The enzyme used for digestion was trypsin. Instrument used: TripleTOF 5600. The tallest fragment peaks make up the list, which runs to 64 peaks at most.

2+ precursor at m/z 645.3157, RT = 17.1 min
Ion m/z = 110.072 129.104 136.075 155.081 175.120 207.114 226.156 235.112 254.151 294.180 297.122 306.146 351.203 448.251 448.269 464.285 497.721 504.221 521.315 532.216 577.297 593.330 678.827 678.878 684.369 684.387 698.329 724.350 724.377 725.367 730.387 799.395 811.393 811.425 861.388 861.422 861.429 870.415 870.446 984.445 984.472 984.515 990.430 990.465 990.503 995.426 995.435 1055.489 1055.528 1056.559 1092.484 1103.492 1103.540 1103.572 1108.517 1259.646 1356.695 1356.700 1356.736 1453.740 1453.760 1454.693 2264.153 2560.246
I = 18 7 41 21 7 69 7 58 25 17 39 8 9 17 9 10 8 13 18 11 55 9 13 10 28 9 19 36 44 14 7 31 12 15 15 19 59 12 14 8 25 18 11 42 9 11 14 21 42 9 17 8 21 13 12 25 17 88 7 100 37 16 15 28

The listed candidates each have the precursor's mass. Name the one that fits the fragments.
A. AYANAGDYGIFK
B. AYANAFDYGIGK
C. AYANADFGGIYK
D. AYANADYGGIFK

Choose D, AYANADYGGIFK.

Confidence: fairly confident
Assignments: y1-H2O+ at 129.104, Y immonium at 136.075, a2+ at 207.114, b2+ at 235.112, y2+ at 294.180, b3+ at 306.146, y4+ at 464.285, y5+ at 521.315, y6+ at 684.369, y7+ at 799.395, y8+ at 870.446, y9+ at 984.472, y10+ at 1055.528